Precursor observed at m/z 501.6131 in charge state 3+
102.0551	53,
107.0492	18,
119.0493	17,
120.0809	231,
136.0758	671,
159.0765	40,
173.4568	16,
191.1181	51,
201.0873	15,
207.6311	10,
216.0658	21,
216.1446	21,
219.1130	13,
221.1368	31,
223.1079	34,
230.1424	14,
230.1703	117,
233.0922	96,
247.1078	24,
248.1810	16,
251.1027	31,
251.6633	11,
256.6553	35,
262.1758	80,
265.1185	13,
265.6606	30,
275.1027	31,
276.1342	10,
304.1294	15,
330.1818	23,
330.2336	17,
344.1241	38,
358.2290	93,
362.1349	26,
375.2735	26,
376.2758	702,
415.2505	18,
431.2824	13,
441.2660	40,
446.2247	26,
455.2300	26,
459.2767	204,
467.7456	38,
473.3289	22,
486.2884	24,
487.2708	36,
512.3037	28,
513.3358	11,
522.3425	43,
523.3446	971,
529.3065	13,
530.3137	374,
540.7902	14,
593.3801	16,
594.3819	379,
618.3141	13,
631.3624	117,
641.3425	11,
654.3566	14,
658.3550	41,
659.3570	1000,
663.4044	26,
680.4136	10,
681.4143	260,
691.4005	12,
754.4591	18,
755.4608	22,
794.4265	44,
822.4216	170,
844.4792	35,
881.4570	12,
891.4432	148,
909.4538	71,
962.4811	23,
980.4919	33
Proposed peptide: [+229.1629]-QTAEYSAFK[+229.1629]
Confidence in the match: 99%
Monoisotopic mass: 1501.8182 Da; Precursor error: -0.5 ppm; Bond coverage: 8 of 8; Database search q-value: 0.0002; Protein's organism: Homo sapiens; Residues whose order the peaks leave open: none
What each peak is: {"102.06": "imm. E", "120.08": "imm. F", "136.08": "imm. Y", "159.08": "SA internal", "191.12": "AF-28 internal", "201.09": "AE internal", "219.11": "AF internal", "223.11": "YS-28 internal", "230.17": "whole tag", "233.09": "YS-18 internal", "251.10": "YS internal", "262.18": "y2^2+", "330.23": "a1", "358.23": "b1", "376.28": "y1", "431.28": "a2", "441.27": "b2-18", "459.28": "b2", "512.30": "b3-18", "523.34": "y2", "530.31": "b3", "594.38": "y3", "631.36": "a4", "641.34": "b4-18", "659.36": "b4", "663.40": "y4-18", "681.41": "y4", "794.43": "a5", "822.42": "b5", "844.48": "y5", "881.46": "a6", "891.44": "b6-18", "909.45": "b6", "962.48": "b7-18", "980.49": "b7"}

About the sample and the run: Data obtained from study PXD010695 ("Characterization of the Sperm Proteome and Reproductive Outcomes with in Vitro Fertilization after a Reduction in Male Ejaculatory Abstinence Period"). The sample is from Homo sapiens. Sample details: material: sperm from semen; clinical group: normal. The peptides result from digestion with trypsin. Fragment spectra were generated by HCD and measured on Orbitrap Fusion.